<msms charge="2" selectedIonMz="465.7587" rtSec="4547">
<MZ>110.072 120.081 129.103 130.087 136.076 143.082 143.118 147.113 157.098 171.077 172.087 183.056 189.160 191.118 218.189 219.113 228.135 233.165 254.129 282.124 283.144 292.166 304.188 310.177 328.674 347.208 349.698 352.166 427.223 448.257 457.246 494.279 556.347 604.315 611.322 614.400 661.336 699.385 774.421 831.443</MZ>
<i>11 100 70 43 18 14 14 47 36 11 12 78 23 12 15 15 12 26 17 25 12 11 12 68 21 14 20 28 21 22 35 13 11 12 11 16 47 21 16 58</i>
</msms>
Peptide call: VGLGFFYK 0.99
PTMs: none; Elemental formula: C48H67N9O10; Calculated mass: 929.5011 Da; Mass error: +1.9 ppm; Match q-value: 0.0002; From protein: Calmodulin-regulated spectrin-associated protein 3 (CAMSAP3, Q9P1Y5); Residues: 883-890; Species: Homo sapiens; Measured neutral mass: 929.503 Da; Residues the ladder does not order: none
Annotation: 120.081 (immonium F), 129.103 (a2), 130.087 (y1-NH3), 136.076 (immonium Y), 147.113 (y1), 157.098 (b2), 228.135 (GLG internal), 292.166 (y2-H2O), 310.177 (y2), 352.166 (GFF internal), 457.246 (y3), 604.315 (y4), 661.336 (y5), 774.421 (y6), 831.443 (y7)

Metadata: The origin of the sample is Homo sapiens. Conditions of this sample: strain: U2OS; material: cells; treatment: MG132 (proteasome inhibitor); dose: 10 µM; time: 4 h; medium: DMEM with 10% fetal bovine serum; extract: diGly (K-ε-GG) antibody enrichment; fraction: pool P1. The proteins were cleaved with trypsin. Acquisition: HCD on Q Exactive.